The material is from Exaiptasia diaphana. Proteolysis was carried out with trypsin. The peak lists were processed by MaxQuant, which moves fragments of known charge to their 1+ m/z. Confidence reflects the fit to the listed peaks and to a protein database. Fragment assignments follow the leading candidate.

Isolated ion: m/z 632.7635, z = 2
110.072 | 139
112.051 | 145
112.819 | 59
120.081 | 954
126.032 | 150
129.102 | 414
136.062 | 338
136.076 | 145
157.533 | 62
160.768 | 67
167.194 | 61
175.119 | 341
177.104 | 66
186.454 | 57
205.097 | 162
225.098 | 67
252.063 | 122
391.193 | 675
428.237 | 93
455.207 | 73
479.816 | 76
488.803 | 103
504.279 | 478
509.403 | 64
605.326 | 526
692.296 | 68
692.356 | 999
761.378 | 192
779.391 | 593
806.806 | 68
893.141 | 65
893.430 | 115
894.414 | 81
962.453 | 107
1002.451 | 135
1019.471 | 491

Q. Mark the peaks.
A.
ion	m/z
y1	175.119
y3	391.193
y4	504.279
y5	605.326
y6	692.356
y7	779.391
y8	893.430
b2	205.097
y7-H2O	761.378
y9-H3PO4	962.453
y10-H3PO4	1019.471
a2	177.104
immonium F	120.081

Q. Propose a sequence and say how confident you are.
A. FGS(+79.97)NSSTISER (confidence 0.99)